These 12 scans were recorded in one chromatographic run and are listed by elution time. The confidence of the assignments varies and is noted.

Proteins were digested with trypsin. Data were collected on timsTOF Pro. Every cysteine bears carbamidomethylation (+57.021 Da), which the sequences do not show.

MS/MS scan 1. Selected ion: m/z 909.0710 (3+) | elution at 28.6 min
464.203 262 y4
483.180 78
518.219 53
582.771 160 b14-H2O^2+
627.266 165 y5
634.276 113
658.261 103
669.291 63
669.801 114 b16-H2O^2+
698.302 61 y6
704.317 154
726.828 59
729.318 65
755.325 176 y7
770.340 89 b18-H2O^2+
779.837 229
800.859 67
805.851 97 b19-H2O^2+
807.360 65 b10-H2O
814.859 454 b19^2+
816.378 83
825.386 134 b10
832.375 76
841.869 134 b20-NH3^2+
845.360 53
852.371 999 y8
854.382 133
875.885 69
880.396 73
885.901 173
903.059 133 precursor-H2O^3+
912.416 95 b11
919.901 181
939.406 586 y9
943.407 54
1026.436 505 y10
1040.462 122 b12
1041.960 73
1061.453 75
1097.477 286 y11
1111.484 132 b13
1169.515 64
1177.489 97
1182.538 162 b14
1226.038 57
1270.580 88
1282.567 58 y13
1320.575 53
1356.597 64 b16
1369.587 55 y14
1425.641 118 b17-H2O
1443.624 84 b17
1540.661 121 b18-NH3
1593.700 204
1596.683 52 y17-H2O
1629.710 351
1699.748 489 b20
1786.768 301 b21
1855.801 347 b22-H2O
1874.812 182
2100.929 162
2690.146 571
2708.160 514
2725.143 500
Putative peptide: SASASAAHAASQAASSSNAASSPGAYSDSR
Probability: 0.90
Molecular formula: C107H169N37O47 | Precursor error: -2.2 ppm | Cleavages seen: 15 of 29

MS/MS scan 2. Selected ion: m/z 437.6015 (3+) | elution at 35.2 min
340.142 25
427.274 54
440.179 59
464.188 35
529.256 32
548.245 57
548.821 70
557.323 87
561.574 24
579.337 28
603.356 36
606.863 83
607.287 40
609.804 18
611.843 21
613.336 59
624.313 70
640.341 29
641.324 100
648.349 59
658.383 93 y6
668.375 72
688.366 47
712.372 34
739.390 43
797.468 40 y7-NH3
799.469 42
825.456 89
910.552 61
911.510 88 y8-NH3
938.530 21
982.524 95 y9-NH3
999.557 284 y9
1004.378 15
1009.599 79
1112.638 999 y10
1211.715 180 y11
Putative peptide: VVIANRGEIALR
Probability: 0.85
Other contenders: none of these, probability 0.15
Molecular formula: C57H103N19O16 | Precursor error: -0.3 ppm | Cleavages seen: 4 of 11

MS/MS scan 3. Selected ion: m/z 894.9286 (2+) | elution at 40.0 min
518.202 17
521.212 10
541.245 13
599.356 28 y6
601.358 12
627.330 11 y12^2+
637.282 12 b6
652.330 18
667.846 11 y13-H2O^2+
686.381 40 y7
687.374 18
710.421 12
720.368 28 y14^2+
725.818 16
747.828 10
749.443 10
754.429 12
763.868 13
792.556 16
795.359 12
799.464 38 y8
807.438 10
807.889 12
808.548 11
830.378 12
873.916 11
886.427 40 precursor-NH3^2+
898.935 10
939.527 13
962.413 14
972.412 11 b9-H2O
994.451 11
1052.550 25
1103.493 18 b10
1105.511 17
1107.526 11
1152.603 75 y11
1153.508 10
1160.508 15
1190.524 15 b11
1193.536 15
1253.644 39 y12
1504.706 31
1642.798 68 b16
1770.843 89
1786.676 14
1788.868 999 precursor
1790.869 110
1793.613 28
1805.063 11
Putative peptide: FSDSVTTDHISPAGNIK
Probability: 0.90
Molecular formula: C77H121N21O28 | Precursor error: -14.7 ppm | Cleavages seen: 7 of 16

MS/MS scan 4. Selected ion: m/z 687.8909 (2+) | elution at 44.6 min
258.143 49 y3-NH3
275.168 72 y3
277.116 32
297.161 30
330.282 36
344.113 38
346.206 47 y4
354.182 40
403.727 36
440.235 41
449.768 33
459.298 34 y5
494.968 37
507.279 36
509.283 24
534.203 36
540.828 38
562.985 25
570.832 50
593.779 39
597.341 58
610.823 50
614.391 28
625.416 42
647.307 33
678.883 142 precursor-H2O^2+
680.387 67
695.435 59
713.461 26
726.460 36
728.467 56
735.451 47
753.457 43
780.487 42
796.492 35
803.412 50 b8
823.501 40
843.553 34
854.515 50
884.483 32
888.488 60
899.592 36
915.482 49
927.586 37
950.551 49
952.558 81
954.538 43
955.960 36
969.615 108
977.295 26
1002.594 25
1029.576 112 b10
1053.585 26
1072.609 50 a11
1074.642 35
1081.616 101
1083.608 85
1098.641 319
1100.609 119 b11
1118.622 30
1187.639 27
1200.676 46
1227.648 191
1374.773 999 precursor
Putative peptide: VLSLDMGSLIAGAK
Probability: 0.85
Other contenders: none of these, probability 0.15
Molecular formula: C60H107N15O19S | Precursor error: +6.1 ppm | Cleavages seen: 4 of 13

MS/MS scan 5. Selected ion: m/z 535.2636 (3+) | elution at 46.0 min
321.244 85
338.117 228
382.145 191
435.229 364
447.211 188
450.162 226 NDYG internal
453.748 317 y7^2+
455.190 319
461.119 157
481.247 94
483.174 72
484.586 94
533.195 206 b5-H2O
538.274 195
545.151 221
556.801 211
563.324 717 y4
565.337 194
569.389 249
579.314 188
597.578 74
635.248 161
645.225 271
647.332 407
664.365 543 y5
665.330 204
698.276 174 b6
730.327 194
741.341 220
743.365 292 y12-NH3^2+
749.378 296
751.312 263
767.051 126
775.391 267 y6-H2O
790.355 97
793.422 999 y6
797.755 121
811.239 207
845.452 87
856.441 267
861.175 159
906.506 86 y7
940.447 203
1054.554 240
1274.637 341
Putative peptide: TNDYGFLETPYRK
Probability: 0.90
Molecular formula: C73H106N18O23 | Precursor error: +0.7 ppm | Cleavages seen: 4 of 12

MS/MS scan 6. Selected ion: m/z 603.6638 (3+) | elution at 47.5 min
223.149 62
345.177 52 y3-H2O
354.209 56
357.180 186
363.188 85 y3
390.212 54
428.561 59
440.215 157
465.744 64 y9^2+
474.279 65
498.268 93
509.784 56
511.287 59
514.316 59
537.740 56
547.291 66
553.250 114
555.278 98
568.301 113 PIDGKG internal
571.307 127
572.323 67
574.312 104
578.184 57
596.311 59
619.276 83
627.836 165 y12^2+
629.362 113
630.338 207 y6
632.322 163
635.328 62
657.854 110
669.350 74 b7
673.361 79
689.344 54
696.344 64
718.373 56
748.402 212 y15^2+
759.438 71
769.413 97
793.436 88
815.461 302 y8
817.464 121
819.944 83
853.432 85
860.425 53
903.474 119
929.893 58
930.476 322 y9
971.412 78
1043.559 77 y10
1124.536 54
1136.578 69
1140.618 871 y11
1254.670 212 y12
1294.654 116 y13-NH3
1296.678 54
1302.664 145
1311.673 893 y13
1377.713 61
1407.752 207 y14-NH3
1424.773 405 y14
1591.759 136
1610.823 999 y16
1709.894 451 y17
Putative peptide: VVDALGNPIDGKGPIESK
Probability: 0.99
Molecular formula: C79H133N21O27 | Precursor error: +0.9 ppm | Cleavages seen: 12 of 17

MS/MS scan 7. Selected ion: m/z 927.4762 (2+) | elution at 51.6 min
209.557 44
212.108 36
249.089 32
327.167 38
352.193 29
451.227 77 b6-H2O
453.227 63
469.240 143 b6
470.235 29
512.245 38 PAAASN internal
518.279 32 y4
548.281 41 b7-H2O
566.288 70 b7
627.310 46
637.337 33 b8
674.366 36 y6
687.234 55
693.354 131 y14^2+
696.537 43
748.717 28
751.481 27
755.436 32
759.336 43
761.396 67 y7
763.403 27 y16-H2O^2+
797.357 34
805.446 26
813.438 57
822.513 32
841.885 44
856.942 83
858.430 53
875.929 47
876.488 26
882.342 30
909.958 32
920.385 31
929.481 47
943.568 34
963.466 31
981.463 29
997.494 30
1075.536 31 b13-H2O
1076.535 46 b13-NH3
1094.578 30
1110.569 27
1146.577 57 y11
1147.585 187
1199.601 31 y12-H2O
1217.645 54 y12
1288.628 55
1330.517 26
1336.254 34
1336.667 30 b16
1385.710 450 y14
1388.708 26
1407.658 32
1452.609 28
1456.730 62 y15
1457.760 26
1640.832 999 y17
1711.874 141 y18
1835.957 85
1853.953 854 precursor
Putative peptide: AAAPSAPAAASNLSGVELEK
Probability: 0.90
Molecular formula: C79H132N22O29 | Precursor error: -8.2 ppm | Cleavages seen: 10 of 19

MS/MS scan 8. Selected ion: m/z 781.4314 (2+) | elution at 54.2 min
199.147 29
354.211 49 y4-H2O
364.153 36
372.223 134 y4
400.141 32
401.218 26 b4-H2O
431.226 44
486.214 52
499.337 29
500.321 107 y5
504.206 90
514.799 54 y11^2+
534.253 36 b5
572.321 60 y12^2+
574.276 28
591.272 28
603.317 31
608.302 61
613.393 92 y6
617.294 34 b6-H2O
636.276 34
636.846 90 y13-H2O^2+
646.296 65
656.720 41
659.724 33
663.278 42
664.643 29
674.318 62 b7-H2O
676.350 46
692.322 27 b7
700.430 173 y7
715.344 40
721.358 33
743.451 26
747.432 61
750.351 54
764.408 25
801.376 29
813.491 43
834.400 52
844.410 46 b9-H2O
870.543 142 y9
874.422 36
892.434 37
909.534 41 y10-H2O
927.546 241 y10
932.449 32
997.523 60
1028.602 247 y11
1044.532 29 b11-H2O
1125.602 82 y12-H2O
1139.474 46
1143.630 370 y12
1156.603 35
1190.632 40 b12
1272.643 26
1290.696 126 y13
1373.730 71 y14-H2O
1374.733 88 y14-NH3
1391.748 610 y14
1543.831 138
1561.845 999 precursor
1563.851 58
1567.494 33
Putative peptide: GITFDTGGISLKPGAK
Probability: 0.99
Molecular formula: C70H116N18O22 | Precursor error: -1.9 ppm | Cleavages seen: 10 of 15

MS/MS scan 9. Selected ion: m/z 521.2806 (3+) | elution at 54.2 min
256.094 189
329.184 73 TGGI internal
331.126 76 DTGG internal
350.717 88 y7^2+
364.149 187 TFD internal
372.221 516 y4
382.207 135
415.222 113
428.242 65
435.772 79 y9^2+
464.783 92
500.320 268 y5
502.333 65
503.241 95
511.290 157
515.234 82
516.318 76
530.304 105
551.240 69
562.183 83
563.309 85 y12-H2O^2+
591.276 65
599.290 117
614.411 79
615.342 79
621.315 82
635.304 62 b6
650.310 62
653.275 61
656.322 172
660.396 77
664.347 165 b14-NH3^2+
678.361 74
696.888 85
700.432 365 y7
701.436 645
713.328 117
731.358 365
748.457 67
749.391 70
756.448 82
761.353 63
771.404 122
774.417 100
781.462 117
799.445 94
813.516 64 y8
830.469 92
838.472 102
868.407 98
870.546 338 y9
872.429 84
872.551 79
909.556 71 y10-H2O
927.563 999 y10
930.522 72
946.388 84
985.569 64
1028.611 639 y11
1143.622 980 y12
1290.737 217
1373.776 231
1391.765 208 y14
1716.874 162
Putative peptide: GITFDTGGISLKPGAK
Probability: 0.90
Molecular formula: C70H116N18O22 | Precursor error: -19.9 ppm | Cleavages seen: 9 of 15

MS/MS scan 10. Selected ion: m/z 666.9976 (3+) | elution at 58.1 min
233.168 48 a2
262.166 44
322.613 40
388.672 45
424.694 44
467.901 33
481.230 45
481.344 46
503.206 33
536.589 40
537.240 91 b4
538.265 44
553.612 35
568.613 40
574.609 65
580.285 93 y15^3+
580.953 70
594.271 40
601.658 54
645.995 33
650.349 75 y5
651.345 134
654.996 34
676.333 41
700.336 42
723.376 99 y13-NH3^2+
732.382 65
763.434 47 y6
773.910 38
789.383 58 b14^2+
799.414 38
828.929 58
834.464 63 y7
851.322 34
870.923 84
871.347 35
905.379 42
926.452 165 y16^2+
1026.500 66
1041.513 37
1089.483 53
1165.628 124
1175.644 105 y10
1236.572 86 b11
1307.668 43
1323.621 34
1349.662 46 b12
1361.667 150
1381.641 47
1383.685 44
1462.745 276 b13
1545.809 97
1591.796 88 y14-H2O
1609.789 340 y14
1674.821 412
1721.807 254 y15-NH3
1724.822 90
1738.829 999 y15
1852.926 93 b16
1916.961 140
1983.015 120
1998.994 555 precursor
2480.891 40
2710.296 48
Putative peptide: FIEM[Oxidation]TGERGQAILDQFK
Probability: 0.99
Molecular formula: C88H139N23O28S | Precursor error: -8.5 ppm | Cleavages seen: 11 of 16

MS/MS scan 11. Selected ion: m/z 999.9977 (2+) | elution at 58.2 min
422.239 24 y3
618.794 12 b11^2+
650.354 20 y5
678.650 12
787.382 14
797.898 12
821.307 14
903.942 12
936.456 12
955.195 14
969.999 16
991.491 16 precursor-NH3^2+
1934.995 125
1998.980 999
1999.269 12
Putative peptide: FIEM[Oxidation]TGERGQAILDQFK
Probability: 0.60
Other contenders: none of these, probability 0.40

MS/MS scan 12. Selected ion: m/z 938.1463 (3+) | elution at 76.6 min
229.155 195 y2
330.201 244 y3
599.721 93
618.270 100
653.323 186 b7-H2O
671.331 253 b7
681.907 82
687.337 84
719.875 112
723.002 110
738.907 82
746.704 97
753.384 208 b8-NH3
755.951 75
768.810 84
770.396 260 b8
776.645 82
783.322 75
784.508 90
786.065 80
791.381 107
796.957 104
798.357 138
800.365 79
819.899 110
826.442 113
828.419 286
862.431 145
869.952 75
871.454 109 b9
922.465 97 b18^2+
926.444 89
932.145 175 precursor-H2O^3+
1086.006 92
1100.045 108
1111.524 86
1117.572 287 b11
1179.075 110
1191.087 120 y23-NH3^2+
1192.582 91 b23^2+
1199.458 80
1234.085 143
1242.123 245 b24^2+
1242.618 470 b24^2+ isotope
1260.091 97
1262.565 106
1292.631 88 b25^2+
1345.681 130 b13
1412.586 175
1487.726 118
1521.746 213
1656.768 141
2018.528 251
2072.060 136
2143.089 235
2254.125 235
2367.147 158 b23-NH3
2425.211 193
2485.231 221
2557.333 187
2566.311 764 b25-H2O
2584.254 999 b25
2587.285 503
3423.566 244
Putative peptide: TLAEGQAVTFVEVQGQKGPQADEVTPL
Probability: 0.90
Molecular formula: C123H198N32O43 | Precursor error: -4.3 ppm | Cleavages seen: 9 of 26